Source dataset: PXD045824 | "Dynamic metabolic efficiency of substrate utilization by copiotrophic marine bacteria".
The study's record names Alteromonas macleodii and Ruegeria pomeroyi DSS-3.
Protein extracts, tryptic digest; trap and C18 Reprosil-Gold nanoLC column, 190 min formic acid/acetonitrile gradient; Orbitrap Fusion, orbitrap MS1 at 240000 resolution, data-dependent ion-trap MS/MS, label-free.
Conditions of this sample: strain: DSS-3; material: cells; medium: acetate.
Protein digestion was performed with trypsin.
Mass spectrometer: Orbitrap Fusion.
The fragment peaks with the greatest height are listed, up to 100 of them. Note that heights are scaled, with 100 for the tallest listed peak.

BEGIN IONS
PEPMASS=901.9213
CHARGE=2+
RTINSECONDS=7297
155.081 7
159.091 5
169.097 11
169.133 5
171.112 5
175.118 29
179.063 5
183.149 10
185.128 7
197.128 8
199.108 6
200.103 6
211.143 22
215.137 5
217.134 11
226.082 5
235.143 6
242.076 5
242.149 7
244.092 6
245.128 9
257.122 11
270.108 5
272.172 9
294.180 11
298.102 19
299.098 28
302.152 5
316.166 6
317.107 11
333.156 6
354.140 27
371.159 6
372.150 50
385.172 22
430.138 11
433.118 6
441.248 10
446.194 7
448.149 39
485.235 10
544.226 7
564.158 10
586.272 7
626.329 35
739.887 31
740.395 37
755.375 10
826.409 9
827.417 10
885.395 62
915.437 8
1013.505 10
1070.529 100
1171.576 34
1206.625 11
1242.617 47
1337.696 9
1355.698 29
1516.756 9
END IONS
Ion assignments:
  171.112 internal TP-CO
  185.128 internal IA
  199.108 internal TP
  217.134 internal PF-CO
  226.082 internal EGG-H2O
  242.076 b3-H2O
  244.092 internal EGG
  245.128 internal PF
  294.180 y2
  299.098 b4-H2O
  302.152 internal GMI
  316.166 internal MIA
  317.107 b4
  333.156 internal GGAF
  430.138 b5-H2O
  441.248 y3
  448.149 b5
  626.329 y6
  755.375 y7
  826.409 y8
  827.417 y8 iso1
  1070.529 y10
  1171.576 y11
  1242.617 y12
  1337.696 y13-H2O
  1355.698 y13
Shortlist:
  DGSGMIATPFAEGGAFFK | confident
PTMs: none
Chemical formula: C82H119N19O25S
Bonds covered: 10 of 17
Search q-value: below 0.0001
Protein's organism: Ruegeria pomeroyi
Neutral mass: 1801.828 Da